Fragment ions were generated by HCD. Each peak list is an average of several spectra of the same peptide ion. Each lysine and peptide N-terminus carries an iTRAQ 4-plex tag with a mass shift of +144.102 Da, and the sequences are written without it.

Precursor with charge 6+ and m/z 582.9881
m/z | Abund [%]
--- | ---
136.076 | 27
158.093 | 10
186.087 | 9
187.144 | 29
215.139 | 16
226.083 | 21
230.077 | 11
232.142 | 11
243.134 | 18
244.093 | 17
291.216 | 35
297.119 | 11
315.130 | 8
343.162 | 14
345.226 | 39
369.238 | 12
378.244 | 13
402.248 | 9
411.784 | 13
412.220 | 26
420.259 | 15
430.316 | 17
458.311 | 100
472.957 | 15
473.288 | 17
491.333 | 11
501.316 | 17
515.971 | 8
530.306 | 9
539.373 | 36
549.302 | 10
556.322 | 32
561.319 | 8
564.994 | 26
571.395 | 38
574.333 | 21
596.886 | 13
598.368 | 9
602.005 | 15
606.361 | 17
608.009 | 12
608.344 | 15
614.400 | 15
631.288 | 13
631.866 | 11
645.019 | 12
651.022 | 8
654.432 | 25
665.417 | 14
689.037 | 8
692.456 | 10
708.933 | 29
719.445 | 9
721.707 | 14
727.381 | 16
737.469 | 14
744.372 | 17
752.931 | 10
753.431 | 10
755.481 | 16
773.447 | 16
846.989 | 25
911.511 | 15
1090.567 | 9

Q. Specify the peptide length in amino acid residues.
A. 25 residues in total.

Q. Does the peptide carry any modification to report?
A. No.

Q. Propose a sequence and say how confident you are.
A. SILITTIENALDNEEFESHDKIKEK
P(correct): 0.99

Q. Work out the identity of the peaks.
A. 158.093 = internal-NA-CO, 186.087 = internal-NA, 187.144 = internal-IT-CO, 215.139 = internal-IT, 226.083 = internal-EN-H2O, 230.077 = internal-DN, 232.142 = b1, 243.134 = internal-IE, 244.093 = internal-EN, 291.216 = y1, 297.119 = internal-ENA-H2O, 315.130 = internal-ENA, 343.162 = internal-LDN, 345.226 = b2, 402.248 = y2-H2O, 420.259 = y2, 430.316 = a3, 458.311 = b3, 472.957 = y8+++, 473.288 = y8+++ isotope, 501.316 = internal-DKI, 515.971 = y9+++, 539.373 = y5++, 564.994 = y10+++, 571.395 = b4, 596.886 = y6++, 608.009 = y11+++, 608.344 = y11+++ isotope, 651.022 = y12+++, 654.432 = b5-H2O, 665.417 = y7++, 689.037 = y13+++, 692.456 = y3, 708.933 = y8++, 727.381 = y14+++, 755.481 = b6-H2O, 773.447 = y9++, 846.989 = y10++, 911.511 = y11++, 1090.567 = y14++

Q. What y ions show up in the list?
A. y1, y2, y3, y5, y6, y7, y8, y9, y10, y11, y12, y13 and y14.

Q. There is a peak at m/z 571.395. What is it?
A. Ion: b4. m/z: 571.395. Corresponds to the first 4 residues (SILI), charge 1+.

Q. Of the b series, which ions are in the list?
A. b1, b2, b3 and b4.